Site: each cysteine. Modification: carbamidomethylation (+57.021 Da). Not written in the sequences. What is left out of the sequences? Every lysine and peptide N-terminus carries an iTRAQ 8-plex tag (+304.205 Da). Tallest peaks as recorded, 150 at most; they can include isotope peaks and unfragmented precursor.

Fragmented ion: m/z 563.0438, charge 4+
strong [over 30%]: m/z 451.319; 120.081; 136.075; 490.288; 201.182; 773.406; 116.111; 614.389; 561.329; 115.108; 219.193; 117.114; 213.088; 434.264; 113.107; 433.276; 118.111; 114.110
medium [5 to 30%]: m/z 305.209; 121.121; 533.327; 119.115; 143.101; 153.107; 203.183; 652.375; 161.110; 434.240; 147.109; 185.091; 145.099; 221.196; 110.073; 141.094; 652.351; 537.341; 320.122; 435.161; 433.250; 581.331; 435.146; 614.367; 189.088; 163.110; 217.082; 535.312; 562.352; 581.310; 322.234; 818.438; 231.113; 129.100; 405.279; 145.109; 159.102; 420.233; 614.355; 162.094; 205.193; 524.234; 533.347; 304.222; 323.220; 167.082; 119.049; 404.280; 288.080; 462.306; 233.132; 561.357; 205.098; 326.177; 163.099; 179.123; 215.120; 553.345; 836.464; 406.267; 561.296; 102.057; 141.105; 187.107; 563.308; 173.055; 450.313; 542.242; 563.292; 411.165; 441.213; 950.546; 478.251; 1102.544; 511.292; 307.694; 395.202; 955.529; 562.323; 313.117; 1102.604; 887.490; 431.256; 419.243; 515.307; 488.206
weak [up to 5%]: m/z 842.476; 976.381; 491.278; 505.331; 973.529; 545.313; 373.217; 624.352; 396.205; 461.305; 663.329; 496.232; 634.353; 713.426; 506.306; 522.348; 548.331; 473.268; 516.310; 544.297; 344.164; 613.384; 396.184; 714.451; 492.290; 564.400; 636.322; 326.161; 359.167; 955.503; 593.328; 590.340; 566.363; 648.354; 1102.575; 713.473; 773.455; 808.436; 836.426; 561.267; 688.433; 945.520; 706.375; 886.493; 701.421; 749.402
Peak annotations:
113.107 reporter ion
114.110 reporter ion
115.108 reporter ion
116.111 reporter ion
117.114 reporter ion
118.111 reporter ion
119.115 reporter ion
121.121 reporter ion
136.075 imm(Y)
288.080 int GDD
307.694 y2++
320.122 int FGD
405.279 a1
433.276 b1
451.319 y1
462.306 a2
473.268 b2-NH3
490.288 b2
533.327 a3
542.242 int PDLSE
544.297 b3-NH3
561.329 b3
614.389 y2
773.406 b5
886.493 b6
955.529 b7-H2O
973.529 b7
1102.575 b8
Proposed sequence: QGAPDLSEFGDDVYK
Match confidence: secure, 99%
Mods: only the fixed ones; Monoisotopic mass: 2248.1473 Da; Matched intensity: 42%; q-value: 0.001

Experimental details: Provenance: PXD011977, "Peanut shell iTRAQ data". Taxon: Arachis hypogaea. Proteolytic enzyme: trypsin. Instrument used: TripleTOF 5600.